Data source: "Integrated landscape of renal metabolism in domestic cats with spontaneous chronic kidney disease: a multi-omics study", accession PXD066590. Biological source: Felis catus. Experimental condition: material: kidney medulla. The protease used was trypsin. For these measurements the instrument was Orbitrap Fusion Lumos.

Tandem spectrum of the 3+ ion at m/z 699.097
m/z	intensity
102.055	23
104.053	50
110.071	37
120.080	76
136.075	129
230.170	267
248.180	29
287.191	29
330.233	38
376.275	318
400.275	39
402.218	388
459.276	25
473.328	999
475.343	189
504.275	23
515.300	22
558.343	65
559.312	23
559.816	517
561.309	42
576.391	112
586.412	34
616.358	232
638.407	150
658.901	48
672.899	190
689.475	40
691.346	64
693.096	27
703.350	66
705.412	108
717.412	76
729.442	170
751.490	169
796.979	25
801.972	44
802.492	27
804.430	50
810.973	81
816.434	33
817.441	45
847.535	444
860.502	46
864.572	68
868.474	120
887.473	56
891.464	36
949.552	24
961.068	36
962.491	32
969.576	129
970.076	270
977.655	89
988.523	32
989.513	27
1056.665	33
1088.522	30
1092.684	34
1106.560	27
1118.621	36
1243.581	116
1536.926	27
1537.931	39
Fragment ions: 376.275 y1; 475.343 y2; 638.407 y3; 751.490 y4; 864.572 y5; 977.655 y6; 1092.684 y7; 847.535 y10^2; 287.191 b1; 402.218 b2; 1118.621 b6; 559.816 b6^2; 616.358 b7^2; 672.899 b8^2; 729.442 b9^2; 810.973 b10^2; 860.502 b11^2; 801.972 b10-H2O^2; 693.096 precursor-H2O^3; 717.412 DPFK[TMT6plex] internal; 120.080 immonium F; 136.075 immonium Y; 230.170 cleaved tag
Proposed sequence: [TMT6plex]-GDPFK[TMT6plex]DIILYVK[TMT6plex]
Confidence: high
Lower-ranked matches: none in contention
Mods: a TMT 6/10/11-plex tag on the N-terminus, a TMT 6/10/11-plex tag on K5 and a TMT 6/10/11-plex tag on K12 | Chemical formula: C92[13C]12H166N17[15N]3O24 | Calculated mass: 2094.2697 Da | Matched intensity: 55% | Precursor neutral mass: 2094.269 Da
Probable co-eluting peptide: [TMT6plex]-AVC[Carbamidomethyl]MLSNTTAIAEAWAR [z=3] - 400.275 b2; 691.346 b4; 703.350 y6; 804.430 b5; 816.434 y7; 887.473 y8; 891.464 b6; 988.523 y9